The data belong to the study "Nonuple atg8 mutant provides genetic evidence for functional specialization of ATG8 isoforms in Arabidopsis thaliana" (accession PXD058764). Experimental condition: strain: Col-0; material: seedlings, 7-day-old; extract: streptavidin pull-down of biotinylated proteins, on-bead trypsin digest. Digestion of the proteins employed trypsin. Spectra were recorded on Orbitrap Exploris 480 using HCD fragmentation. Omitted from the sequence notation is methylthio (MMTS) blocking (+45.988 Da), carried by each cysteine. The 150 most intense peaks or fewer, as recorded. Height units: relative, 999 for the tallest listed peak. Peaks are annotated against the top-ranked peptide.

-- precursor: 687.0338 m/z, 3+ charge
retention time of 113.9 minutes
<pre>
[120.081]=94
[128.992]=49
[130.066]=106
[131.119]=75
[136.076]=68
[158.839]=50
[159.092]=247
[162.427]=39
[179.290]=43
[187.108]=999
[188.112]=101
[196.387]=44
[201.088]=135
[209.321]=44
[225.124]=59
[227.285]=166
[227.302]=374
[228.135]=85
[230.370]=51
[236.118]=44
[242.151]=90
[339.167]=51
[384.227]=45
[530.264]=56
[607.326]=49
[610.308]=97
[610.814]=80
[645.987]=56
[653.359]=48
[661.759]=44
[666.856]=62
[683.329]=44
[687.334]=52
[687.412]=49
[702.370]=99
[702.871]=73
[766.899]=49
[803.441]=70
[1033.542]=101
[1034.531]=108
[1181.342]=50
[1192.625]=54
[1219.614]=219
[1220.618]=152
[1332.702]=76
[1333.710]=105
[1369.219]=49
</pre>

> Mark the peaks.
y2 187.108 | b2 242.151 | b5 607.326 | b7 803.441 | b9 1033.542 | b10 1219.614 | b10++ 610.308 | b11 1332.702 | b11++ 666.856 | b12++ 702.370 | b13++ 766.899 | b2-NH3 225.124 | AE internal 201.088 | QV internal 228.135 | TEWI internal 530.264 | immonium W 159.092 | y2 iso1 188.112 | b10++ iso1 610.814 | b12++ iso1 702.871 | b10 iso1 1220.618 | b11 iso1 1333.710

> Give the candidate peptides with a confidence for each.
LQVEHPVTEWIAEINLPA
Confidence: confident, 99%

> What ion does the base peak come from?
m/z 187.108 is assigned as y2, that is, the last 2 residues (PA), charge 1+.

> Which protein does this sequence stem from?
Acetyl-CoA carboxylase 1 (ACC1, Q38970), residues 357 to 374 (shared; other genes: 3).

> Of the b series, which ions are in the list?
b2, b5, b7, b9, b10, b11, b12 and b13.

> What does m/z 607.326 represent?
The peak at m/z 607.326 comes from b5, that is, the first 5 residues (LQVEH), charge 1+.